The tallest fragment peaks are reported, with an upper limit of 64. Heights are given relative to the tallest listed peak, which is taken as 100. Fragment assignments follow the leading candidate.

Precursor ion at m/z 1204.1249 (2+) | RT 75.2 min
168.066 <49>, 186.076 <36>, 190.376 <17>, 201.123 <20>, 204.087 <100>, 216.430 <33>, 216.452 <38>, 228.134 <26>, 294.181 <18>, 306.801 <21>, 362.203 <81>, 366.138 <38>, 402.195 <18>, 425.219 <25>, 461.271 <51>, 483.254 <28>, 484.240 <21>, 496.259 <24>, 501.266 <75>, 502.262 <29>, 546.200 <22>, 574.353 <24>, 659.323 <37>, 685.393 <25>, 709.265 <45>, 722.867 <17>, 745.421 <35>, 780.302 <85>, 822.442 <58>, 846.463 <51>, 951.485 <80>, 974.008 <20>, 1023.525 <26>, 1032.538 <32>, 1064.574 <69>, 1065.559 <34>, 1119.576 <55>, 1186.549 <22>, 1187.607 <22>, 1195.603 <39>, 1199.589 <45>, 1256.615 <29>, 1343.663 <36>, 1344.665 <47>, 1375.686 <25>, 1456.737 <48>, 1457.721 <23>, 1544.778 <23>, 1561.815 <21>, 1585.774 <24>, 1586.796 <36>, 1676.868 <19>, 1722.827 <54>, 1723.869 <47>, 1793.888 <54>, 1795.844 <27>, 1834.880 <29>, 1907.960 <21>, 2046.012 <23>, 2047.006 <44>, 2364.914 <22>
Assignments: b2+ = 201.123; int. NL = 228.134; y3+ = 362.203; b4+ = 402.195; y4+ = 461.271; b5-H2O+ = 483.254; b5-NH3+ = 484.240; b5+ = 501.266; y5+ = 574.353; b7+ = 685.393; y7+ = 745.421; b8+ = 822.442; y8+ = 846.463; b9+ = 951.485; b18++ = 974.008; b19++ = 1023.525; y9+ = 1032.538; b10+ = 1064.574; y10+ = 1119.576; parent-NH3++ = 1195.603; y11+ = 1256.615; y12+ = 1343.663; y12+ 13C = 1344.665; b13+ = 1375.686; y13+ = 1456.737; b14-NH3+ = 1544.778; y14+ = 1585.774; y15+ = 1722.827; y16+ = 1793.888; b19+ = 2046.012; b19+ 13C = 2047.006
Peptide: SLSNVIAHEISHSWTGNLVTNK
Reliability: 99%
Mods: none
Molecular formula: C105H167N31O34
Monoisotopic mass: 2406.2292 Da
Mass error: +2.5 ppm
Matched intensity: 55%
Bond coverage: 16 of 21
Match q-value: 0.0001
From protein: Leukotriene A-4 hydrolase (LTA4H, P09960)
Position in protein: 289-310
Taxon: Homo sapiens
Observed mass: 2406.235 Da

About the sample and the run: Biological source: Homo sapiens. Experimental condition: material: wound fluid; clinical group: fingertip amputation wound; treatment: silicone finger cap. Proteins were cut into peptides with trypsin. The mass spectrometer was Q Exactive HF.